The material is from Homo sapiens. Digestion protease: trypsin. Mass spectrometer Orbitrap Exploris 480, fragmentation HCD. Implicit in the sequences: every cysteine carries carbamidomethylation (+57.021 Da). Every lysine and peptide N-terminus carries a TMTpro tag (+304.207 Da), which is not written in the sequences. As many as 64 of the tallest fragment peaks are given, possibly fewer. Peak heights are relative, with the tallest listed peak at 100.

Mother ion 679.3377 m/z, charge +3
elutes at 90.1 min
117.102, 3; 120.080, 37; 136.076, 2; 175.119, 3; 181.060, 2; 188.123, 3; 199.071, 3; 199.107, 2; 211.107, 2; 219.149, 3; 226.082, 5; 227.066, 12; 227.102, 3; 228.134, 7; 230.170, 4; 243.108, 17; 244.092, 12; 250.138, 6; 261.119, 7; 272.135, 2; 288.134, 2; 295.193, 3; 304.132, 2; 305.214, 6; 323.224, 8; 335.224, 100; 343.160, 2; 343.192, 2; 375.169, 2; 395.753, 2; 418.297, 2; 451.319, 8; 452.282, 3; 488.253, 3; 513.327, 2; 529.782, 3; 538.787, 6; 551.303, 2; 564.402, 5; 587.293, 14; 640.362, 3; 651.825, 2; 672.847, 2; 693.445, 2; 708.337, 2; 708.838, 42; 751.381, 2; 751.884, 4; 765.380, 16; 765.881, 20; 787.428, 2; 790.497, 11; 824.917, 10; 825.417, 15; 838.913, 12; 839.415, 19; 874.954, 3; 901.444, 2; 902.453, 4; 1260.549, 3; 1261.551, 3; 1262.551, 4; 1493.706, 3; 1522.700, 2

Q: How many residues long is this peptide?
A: 14 amino acid residues.

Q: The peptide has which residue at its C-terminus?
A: Asparagine, i.e. N.

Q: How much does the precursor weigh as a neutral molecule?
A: Computed: 2034.991 Da. Method: (m/z − 1.00728) × 3.

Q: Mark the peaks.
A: 261.119 (y(2)), 452.282 (b(1)), 640.362 (b(3)), 787.428 (b(4)), 902.453 (b(5)), 529.782 (b(6)^2), 587.293 (b(7)^2), 708.838 (b(9)^2), 765.380 (b(10)^2), 838.913 (b(11)^2), 243.108 (y(2)-18), 244.092 (y(2)-17), 343.160 (y(3)-17), 120.080 (F immonium), 305.214 (tag ion), 765.881 (b(10)^2 iso1), 839.415 (b(11)^2 iso1)

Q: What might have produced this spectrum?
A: FSTFDRDQDLFVQN (99%)